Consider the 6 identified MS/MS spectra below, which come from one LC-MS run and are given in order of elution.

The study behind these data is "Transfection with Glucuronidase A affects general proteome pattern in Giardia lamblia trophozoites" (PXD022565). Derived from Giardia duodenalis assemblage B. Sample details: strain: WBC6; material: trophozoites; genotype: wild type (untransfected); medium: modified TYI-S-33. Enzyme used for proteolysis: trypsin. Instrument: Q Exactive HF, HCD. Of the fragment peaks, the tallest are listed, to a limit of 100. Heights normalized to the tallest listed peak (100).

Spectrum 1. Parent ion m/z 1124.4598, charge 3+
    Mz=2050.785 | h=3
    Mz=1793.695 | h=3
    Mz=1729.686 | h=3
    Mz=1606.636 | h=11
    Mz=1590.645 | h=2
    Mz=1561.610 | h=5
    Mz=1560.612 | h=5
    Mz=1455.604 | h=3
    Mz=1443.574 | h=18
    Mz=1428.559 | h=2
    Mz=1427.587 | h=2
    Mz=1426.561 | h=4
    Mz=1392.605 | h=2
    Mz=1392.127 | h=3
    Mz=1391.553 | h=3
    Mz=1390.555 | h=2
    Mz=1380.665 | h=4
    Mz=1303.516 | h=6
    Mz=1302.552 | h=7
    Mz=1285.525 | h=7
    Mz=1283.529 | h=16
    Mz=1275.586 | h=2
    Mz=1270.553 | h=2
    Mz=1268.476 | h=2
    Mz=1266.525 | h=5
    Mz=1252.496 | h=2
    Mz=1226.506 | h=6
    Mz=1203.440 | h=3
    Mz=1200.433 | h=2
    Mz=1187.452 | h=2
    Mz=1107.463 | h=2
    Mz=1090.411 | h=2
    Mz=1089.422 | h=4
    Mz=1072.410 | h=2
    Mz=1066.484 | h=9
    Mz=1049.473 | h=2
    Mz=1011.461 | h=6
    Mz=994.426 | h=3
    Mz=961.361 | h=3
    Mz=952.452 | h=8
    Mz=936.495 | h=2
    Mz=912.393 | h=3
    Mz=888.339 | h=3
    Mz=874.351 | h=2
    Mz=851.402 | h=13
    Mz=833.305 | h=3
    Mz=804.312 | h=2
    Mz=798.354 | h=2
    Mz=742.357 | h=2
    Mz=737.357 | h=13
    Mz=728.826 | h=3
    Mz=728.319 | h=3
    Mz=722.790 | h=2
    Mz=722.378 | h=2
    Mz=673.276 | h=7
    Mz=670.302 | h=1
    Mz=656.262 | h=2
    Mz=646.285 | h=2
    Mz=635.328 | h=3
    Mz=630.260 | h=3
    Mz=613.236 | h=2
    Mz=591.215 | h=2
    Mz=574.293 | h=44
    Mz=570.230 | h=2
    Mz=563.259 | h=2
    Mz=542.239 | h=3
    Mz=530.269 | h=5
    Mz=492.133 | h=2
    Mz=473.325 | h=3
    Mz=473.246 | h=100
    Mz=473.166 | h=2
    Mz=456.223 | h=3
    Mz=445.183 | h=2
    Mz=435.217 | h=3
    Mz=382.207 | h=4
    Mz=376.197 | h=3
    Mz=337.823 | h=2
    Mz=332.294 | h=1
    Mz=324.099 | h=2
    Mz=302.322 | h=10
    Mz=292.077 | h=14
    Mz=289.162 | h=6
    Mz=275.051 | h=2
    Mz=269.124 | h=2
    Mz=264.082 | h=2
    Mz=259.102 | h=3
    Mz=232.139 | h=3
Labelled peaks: 232.139 y(2); 259.102 SGN internal; 264.082 a(2); 269.124 PNG internal; 289.162 y(3); 292.077 b(2); 324.099 YC[+57.0215] internal; 376.197 y(4); 382.207 PNGL internal; 445.183 NGLC[+57.0215] internal; 456.223 y(5)-NH3; 473.246 y(5); 492.133 C[+57.0215]GC[+57.0215]N internal; 542.239 PNGLC[+57.0215] internal; 574.293 y(6); 656.262 b(6)-NH3; 673.276 b(6); 737.357 y(7); 833.305 b(7); 851.402 y(8); 952.452 y(9); 961.361 b(8); 1049.473 y(10)-NH3; 1066.484 y(10); 1072.410 b(9)-NH3; 1089.422 b(9); 1226.506 y(11); 1266.525 y(12)-NH3; 1283.529 y(12); 1285.525 b(11)-NH3; 1302.552 b(11); 1426.561 y(13)-NH3; 1428.559 b(13)-H2O; 1443.574 y(13); 1560.612 b(14); 1561.610 b(14) isotope; 1606.636 y(14)
First choice: MC[+57.0215]PNGLC[+57.0215]QQNVSGNW[+15.9949]YC[+57.0215]GC[+57.0215]NTNYTPSGGR picked at isotope +3
Match confidence: 99%
Intensity explained: 71%
Backbone bonds with an ion: 20 of 28

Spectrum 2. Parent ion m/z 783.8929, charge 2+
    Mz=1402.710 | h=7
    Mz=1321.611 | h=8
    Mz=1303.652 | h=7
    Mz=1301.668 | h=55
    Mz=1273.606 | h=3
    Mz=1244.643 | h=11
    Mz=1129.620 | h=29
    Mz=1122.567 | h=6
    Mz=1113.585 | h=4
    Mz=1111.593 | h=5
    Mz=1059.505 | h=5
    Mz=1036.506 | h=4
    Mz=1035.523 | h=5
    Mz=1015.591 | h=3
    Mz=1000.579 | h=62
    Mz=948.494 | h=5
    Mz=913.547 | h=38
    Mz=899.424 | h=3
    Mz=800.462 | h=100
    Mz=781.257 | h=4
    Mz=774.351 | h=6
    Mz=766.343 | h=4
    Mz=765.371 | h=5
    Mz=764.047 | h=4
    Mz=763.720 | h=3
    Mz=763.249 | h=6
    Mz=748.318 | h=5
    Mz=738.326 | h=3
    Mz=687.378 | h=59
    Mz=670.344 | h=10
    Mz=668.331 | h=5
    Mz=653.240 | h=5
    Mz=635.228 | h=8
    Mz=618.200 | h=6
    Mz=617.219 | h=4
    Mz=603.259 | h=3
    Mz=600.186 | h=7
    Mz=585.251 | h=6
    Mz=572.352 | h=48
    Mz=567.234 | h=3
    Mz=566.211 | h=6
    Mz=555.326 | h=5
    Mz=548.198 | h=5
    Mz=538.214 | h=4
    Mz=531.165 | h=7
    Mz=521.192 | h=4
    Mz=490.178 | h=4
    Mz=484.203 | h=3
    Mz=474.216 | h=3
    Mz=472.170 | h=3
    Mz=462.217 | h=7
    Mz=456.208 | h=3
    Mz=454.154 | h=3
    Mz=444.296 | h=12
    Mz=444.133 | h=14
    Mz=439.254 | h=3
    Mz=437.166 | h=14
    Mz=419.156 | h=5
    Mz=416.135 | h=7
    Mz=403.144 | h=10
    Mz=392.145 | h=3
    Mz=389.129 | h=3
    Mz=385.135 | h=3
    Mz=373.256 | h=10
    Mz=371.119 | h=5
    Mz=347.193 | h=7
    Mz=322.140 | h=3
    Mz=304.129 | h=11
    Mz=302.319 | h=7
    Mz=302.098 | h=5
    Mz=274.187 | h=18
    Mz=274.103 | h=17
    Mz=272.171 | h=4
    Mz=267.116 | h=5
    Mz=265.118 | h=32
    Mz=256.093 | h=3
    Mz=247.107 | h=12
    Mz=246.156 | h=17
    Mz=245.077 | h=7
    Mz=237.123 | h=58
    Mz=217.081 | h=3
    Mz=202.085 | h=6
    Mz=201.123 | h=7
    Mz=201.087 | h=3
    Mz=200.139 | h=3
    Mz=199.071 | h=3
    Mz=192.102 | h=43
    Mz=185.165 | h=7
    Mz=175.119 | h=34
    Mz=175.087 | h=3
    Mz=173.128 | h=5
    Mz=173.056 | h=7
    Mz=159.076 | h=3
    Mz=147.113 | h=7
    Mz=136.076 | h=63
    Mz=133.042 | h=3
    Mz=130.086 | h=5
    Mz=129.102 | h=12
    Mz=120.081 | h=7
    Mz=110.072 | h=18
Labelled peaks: 136.076 immonium Y; 159.076 TG internal; 173.056 GD internal; 173.128 SI-CO internal; 175.119 y(1); 199.071 ES-H2O internal; 201.123 SI internal; 217.081 ES internal; 237.123 a(2); 245.077 DE internal; 247.107 b(2)-H2O; 256.093 TGD-H2O internal; 265.118 b(2); 274.103 TGD internal; 274.187 y(2); 302.098 GDE internal; 304.129 b(3)-H2O; 322.140 b(3); 373.256 y(3); 389.129 GDES internal; 403.144 TGDE internal; 419.156 b(4)-H2O; 437.166 b(4); 444.296 y(4); 538.214 a(5); 548.198 b(5)-H2O; 555.326 y(5)-NH3; 566.211 b(5); 572.352 y(5); 635.228 b(6)-H2O; 653.240 b(6); 687.378 y(6); 748.318 b(7)-H2O; 800.462 y(7); 913.547 y(8); 1000.579 y(9); 1129.620 y(10); 1244.643 y(11); 1301.668 y(12); 1402.710 y(13)
First choice: YTGDESILDQAVVR picked at isotope +1
Match confidence: 99%
Intensity explained: 68%
Backbone bonds with an ion: 13 of 13
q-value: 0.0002
Protein's organism: Giardia duodenalis

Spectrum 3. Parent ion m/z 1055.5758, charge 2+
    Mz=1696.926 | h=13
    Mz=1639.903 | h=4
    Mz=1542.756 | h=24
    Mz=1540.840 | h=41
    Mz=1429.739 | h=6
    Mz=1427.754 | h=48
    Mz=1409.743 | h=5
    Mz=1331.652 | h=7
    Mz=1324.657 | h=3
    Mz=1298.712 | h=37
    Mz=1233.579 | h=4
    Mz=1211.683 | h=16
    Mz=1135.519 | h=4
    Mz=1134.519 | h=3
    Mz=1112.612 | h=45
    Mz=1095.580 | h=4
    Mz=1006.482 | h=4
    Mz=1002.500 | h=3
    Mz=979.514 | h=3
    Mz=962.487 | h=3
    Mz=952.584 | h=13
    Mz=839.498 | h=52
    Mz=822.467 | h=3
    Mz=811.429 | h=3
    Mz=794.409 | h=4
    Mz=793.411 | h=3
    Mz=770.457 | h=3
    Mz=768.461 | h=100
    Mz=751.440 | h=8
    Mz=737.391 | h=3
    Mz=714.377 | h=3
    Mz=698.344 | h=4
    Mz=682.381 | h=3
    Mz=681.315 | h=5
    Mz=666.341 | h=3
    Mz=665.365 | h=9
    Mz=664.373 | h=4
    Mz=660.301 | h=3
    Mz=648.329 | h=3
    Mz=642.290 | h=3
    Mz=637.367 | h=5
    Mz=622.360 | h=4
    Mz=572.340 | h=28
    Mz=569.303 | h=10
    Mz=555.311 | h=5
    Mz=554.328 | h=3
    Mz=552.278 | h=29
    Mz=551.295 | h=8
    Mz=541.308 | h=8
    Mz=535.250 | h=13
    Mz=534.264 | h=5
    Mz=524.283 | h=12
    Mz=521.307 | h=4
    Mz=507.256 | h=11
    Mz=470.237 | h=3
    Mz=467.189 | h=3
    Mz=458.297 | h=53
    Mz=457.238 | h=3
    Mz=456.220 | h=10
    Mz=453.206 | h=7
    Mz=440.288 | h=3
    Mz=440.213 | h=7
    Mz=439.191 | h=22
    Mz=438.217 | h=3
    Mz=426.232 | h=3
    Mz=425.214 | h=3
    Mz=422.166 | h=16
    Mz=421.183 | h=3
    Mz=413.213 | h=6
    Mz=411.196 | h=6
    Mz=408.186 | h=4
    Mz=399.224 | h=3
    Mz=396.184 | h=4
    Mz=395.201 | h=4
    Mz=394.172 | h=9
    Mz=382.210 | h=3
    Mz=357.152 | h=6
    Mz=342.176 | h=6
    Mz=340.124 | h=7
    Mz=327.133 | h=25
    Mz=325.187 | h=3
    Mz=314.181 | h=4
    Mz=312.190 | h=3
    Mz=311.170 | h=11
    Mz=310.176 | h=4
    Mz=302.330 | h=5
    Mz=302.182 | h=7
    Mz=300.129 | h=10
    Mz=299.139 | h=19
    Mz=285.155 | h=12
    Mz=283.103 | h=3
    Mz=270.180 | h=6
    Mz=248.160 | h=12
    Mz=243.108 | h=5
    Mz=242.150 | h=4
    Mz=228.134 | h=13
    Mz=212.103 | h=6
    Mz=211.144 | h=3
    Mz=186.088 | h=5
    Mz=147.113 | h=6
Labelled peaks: 147.113 y(1); 186.088 GQ internal; 211.144 PL internal; 212.103 NP internal; 228.134 b(2); 243.108 GQG internal; 248.160 y(2); 270.180 GVI internal; 285.155 b(3); 300.129 NGQ internal; 311.170 PVN internal; 312.190 PLT internal; 325.187 NPL internal; 342.176 GQGV internal; 357.152 NGQG internal; 382.210 APVN internal; 395.201 b(4)-H2O; 396.184 b(4)-NH3; 399.224 GVIE internal; 413.213 b(4); 426.232 NPLT internal; 440.288 y(4)-H2O; 453.206 b(5)-NH3; 458.297 y(4); 470.237 b(5); 521.307 PVNPL internal; 541.308 a(6); 551.295 b(6)-H2O; 552.278 b(6)-NH3; 554.328 y(5)-H2O; 555.311 y(5)-NH3; 569.303 b(6); 572.340 y(5); 664.373 b(7)-H2O; 665.365 b(7)-NH3; 682.381 b(7); 714.377 y(13) 2+; 751.440 y(7)-NH3; 768.461 y(7); 794.409 b(8)-NH3; 811.429 b(8); 822.467 y(8)-NH3; 839.498 y(8); 952.584 y(9); 979.514 b(10)-H2O; 1095.580 y(10)-NH3; 1112.612 y(10); 1211.683 y(11); 1298.712 y(12); 1324.657 b(13)-NH3; 1409.743 y(13)-H2O; 1427.754 y(13); 1540.840 y(14); 1639.903 y(15); 1696.926 y(16)
First choice: INGQGVIESVC[+57.0215]IAPVNPLTK picked at isotope +1
Match confidence: 99%
Intensity explained: 70%
Backbone bonds with an ion: 16 of 19
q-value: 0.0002

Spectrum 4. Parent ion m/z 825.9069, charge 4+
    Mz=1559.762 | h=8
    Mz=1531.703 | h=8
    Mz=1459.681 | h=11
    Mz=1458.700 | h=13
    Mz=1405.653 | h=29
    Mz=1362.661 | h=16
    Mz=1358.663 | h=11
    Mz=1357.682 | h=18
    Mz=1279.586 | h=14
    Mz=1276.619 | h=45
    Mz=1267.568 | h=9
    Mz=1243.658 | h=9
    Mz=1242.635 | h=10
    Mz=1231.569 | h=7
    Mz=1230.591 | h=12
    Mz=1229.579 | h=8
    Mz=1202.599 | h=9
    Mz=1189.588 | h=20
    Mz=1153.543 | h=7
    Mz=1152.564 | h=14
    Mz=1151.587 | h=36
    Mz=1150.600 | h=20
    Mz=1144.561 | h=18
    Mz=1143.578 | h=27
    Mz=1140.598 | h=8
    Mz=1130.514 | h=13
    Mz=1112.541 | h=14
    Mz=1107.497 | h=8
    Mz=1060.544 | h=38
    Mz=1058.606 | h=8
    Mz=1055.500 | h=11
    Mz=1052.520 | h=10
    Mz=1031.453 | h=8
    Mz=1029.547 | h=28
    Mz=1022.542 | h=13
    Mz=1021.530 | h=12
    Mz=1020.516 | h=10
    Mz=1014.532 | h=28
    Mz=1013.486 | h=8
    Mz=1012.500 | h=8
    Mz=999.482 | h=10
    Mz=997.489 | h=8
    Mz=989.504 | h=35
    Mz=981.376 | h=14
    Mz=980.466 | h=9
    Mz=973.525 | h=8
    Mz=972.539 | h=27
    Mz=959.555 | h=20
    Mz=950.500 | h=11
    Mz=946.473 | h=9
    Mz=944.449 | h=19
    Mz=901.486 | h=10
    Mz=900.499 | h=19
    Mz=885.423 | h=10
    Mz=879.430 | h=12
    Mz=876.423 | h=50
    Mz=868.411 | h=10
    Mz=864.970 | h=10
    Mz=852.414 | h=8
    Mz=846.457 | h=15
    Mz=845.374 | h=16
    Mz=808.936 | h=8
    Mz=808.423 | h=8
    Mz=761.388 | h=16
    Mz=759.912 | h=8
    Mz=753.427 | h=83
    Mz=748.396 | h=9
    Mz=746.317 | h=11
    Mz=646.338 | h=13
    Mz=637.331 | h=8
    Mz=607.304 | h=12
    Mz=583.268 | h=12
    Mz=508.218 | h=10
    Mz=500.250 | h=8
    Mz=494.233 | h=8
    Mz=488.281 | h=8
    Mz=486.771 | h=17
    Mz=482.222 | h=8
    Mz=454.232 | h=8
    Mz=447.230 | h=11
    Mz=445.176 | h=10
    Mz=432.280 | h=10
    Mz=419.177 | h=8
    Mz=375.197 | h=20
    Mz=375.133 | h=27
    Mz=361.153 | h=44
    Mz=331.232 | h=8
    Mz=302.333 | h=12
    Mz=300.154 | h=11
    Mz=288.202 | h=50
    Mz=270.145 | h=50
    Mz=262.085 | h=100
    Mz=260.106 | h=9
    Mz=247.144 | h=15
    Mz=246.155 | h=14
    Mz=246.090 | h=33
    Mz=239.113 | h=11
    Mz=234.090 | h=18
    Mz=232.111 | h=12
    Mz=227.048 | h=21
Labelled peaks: 234.090 a(2); 262.085 b(2); 300.154 GIE internal; 331.232 y(3); 361.153 b(3); 419.177 TTTD internal; 432.280 y(4); 494.233 PSHTA internal; 508.218 b(4); 753.427 y(7); 900.499 y(8); 1014.532 y(9); 1143.578 y(10); 1144.561 b(10); 1231.569 b(11); 1242.635 y(11); 1357.682 y(12); 1458.700 y(13); 1559.762 y(14)
First choice: TC[+57.0215]VFVGIEHTSQMFTTTDVENFPSHTAIK picked at isotope +3
Match confidence: 85%
Intensity explained: 27%
Backbone bonds with an ion: 15 of 28
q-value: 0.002
Protein's organism: Giardia duodenalis

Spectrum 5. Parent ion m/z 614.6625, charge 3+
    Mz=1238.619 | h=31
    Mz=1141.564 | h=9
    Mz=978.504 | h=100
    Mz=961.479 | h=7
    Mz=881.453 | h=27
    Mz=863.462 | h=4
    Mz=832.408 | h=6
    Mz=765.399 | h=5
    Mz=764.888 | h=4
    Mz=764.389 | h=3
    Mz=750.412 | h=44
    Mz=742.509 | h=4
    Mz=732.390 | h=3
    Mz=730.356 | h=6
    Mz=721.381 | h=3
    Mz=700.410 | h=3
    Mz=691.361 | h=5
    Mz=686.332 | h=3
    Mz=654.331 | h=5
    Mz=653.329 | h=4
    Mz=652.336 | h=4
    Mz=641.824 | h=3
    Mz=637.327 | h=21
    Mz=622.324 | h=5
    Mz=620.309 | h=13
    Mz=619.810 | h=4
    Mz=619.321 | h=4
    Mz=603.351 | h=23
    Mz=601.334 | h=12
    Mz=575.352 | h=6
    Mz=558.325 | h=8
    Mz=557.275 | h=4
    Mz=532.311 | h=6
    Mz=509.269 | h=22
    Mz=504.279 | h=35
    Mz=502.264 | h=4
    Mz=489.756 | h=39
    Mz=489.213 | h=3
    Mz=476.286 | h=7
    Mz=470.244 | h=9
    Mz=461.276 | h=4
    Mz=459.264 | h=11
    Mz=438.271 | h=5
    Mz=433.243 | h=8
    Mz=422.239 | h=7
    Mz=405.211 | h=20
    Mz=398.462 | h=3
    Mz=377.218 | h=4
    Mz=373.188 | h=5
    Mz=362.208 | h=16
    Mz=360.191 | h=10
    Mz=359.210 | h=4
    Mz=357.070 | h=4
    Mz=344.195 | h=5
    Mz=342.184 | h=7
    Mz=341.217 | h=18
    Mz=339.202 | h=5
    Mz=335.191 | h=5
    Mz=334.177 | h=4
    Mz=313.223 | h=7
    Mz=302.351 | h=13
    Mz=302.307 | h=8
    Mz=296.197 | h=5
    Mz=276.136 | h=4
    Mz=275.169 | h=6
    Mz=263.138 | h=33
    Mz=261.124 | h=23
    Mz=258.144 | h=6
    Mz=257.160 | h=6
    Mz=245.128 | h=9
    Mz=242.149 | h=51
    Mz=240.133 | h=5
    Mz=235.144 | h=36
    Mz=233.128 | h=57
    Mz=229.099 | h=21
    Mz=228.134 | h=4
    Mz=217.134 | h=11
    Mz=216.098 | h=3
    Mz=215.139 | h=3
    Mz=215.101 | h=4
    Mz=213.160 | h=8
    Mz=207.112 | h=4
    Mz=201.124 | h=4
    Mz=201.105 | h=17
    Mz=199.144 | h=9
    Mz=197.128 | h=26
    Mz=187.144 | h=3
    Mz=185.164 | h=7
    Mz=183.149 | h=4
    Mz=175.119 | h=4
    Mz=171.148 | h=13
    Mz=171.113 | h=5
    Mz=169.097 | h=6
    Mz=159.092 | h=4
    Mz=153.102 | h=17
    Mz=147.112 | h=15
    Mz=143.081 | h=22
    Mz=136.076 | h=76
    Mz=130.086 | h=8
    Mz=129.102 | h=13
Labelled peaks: 129.102 y(1)-H2O; 130.086 y(1)-NH3; 136.076 immonium Y; 143.081 b(2); 147.112 y(1); 171.113 AV internal; 171.148 VV-CO internal; 197.128 VP internal; 199.144 VV internal; 201.105 PM-CO internal; 216.098 QS internal; 229.099 PM internal; 233.128 PY-CO internal; 235.144 VY-CO internal; 242.149 b(3); 257.160 y(2)-H2O; 258.144 y(2)-NH3; 261.124 PY internal; 263.138 VY internal; 275.169 y(2); 276.136 FQ internal; 313.223 a(4); 341.217 b(4); 342.184 PML internal; 360.191 YVP internal; 362.208 VVY internal; 373.188 MLQ internal; 405.211 y(3)-NH3; 422.239 y(3); 433.243 AVVY internal; 461.276 VVYV internal; 470.244 PMLQ internal; 476.286 a(5); 489.213 PYPM internal; 489.756 y(8) 2+; 504.279 b(5); 509.269 y(4); 557.275 PMLQS internal; 575.352 a(6); 603.351 b(6); 619.321 y(5)-H2O; 619.810 y(10) 2+; 620.309 y(10) 2+ isotope; 637.327 y(5); 730.356 PYPMLQ internal; 750.412 y(6); 863.462 b(8); 881.453 y(7); 961.479 y(8)-NH3; 978.504 y(8); 1141.564 y(9); 1238.619 y(10)
First choice: AAVVYVPYPMLQSFQK picked at isotope +1
Match confidence: 99%
Intensity explained: 79%
Backbone bonds with an ion: 14 of 15
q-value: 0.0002

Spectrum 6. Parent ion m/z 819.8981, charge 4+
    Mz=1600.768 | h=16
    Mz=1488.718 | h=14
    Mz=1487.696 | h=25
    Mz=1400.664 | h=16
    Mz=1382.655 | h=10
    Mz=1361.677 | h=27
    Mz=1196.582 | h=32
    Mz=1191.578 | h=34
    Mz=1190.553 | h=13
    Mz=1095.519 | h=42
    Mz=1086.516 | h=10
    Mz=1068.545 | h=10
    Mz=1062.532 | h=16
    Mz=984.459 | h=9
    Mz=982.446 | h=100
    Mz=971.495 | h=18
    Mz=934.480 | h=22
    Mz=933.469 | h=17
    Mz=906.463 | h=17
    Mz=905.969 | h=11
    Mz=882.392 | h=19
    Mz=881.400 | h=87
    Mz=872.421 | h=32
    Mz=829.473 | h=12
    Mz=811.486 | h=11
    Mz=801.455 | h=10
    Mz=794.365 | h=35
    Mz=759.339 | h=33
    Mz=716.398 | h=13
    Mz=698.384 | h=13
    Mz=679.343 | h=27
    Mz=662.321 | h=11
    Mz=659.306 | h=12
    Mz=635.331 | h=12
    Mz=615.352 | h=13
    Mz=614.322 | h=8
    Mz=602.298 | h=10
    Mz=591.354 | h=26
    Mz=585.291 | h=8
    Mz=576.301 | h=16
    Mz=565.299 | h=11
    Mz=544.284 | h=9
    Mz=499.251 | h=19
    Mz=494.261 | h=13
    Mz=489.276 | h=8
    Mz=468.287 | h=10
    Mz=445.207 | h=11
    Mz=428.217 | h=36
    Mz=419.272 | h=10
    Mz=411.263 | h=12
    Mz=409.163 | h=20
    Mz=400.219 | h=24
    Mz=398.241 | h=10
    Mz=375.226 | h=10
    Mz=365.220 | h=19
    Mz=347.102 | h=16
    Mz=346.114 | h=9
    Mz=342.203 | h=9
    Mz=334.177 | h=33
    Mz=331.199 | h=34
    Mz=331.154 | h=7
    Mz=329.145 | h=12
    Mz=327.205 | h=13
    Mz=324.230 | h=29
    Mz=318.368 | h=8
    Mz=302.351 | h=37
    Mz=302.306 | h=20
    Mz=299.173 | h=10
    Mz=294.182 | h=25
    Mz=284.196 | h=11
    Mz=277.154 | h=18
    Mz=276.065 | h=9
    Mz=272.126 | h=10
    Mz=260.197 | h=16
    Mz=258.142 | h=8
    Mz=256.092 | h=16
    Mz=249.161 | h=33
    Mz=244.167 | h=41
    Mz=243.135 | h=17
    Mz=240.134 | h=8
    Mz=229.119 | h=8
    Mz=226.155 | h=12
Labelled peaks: 243.135 EL internal; 272.126 b(3); 276.065 DC[+57.0215] internal; 277.154 y(2)-NH3; 294.182 y(2); 324.230 PLL internal; 329.145 b(4); 342.203 ELV internal; 347.102 DC[+57.0215]A internal; 365.220 y(3); 400.219 a(5); 411.263 PLLS internal; 428.217 b(5); 494.261 y(4); 499.251 b(6); 565.299 y(5); 615.352 PLLSGF internal; 662.321 y(6)-NH3; 679.343 y(6); 759.339 b(8); 794.365 y(7); 872.421 b(9); 881.400 y(8); 905.969 y(17) 2+; 906.463 y(17) 2+ isotope; 971.495 b(10); 982.446 y(9); 1086.516 b(11); 1095.519 y(10); 1196.582 y(11); 1382.655 y(13)-H2O; 1400.664 y(13); 1487.696 y(14); 1600.768 y(15)
First choice: AAEGVAMELVDC[+57.0215]AFPLLSGFTLTSDNAEAFK picked at isotope +2
Match confidence: 99%
Intensity explained: 52%
Backbone bonds with an ion: 22 of 30
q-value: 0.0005